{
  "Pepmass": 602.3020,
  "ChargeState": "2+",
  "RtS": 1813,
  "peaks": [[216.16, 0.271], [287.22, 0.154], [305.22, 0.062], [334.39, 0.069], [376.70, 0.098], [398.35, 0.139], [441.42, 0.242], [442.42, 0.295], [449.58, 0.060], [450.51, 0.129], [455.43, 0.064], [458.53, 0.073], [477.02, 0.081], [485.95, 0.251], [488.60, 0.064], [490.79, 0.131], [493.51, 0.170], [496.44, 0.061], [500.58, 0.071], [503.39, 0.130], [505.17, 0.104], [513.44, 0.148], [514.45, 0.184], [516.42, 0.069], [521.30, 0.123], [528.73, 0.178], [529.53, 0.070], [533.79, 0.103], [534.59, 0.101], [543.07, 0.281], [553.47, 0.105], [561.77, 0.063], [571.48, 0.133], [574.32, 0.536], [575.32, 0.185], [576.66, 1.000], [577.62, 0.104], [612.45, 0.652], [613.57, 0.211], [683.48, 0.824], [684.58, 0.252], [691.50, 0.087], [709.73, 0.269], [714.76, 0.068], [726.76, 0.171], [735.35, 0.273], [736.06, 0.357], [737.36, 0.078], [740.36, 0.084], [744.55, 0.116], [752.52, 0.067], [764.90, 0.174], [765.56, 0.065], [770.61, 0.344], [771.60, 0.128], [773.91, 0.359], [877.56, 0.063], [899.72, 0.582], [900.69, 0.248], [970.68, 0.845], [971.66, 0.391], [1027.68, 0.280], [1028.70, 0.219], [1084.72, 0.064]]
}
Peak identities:
305.22 → y4
521.30 → y6
691.50 → y8
877.56 → y10
442.42 → b4
513.44 → b5
612.45 → b6
683.48 → b7
770.61 → b8
899.72 → b9
450.51 → b9 2+
970.68 → b10
485.95 → b10 2+
1027.68 → b11
514.45 → b11 2+
1084.72 → b12
543.07 → b12 2+
503.39 → y6-H2O
744.55 → y9-H2O
496.44 → b5-NH3
752.52 → b8-H2O
613.57 → b6 M+1
684.58 → b7 M+1
771.60 → b8 M+1
900.69 → b9 M+1
971.66 → b10 M+1
1028.70 → b11 M+1
What it could be: {"RAVDAVASEAGGT": "99%"}
Precursor mass error: +0.3 ppm | Backbone bonds with an ion: 10 of 12 | Protein: Putative nickel insertion protein (larC, A0A8T5C467) | Location: 481-493 | Taxon: Haloferax volcanii

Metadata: Sample organism: Haloferax volcanii. Recorded for this sample: material: cytoplasmic extract, nickel affinity eluate; extract: His6-tag co-affinity isolation, tryptic digest. The digest was prepared with trypsin. Tandem mass spectra were obtained on LTQ Orbitrap Velos by means of CID fragmentation. Fragment masses are of low resolution, good to about 0.5 m/z.